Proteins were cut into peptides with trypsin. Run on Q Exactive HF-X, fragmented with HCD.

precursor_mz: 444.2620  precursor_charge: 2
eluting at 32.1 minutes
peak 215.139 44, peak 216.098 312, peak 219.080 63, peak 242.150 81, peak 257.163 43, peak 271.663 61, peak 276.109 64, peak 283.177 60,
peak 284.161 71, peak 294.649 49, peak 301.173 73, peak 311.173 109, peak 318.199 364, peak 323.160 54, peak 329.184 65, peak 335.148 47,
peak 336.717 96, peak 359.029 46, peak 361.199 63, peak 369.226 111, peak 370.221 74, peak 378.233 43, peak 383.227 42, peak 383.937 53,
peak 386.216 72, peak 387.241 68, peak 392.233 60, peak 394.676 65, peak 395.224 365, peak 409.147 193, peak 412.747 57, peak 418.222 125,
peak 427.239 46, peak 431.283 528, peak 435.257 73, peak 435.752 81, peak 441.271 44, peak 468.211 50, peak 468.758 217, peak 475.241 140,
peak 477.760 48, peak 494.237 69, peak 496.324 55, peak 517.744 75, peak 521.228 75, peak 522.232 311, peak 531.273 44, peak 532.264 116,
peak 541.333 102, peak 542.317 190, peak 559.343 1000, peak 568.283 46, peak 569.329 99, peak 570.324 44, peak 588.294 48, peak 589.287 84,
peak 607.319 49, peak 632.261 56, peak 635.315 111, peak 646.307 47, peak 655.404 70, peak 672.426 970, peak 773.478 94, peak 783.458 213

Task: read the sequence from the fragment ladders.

The neutral mass is 886.509 Da for the 2+ precursor at m/z 444.2620.

Reading from the C-terminal end, the y series starts at water plus a proton (19.018):
y2 318.199: +299.181 = a gap that could be L/I + W
y3 431.283: +113.084 = L/I
y4 559.343: +128.060 = Q
y5 672.426: +113.083 = L/I
y6 773.478: +101.052 = T
Step from the last y ion to MH+: 114.04 = N

b ladder (N-terminus first), start = proton (1.007):
b2 216.098: +215.091 = a gap that could be N + T, or Q + S
b3 329.184: +113.086 = L/I
b5 570.324: +241.140 = a gap that could be L/I + Q
Going from the last b ion to the whole peptide (MH+ minus water): 299.18 = a gap that could be L/I + W

The steps fix NTLQL{299.181}, where a mass stands for residues that they leave open. Read L as L or I.

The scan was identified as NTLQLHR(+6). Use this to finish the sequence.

HR(+6) weighs 299.180, for the gap of 299.181.
Whole peptide: calculated 886.508 Da, measured 886.509.

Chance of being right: 99%
Peak identities:
318.199	y2
431.283	y3
559.343	y4
672.426	y5
336.717	y5 2+
773.478	y6
387.241	y6 2+
216.098	b2
329.184	b3
570.324	b5
301.173	y2-NH3
541.333	y4-H2O
542.317	y4-NH3
271.663	y4-NH3 2+
655.404	y5-NH3
378.233	y6-H2O 2+
311.173	b3-H2O
435.257	parent-H2O 2+
435.752	parent-NH3 2+
215.139	TL internal
242.150	LQ internal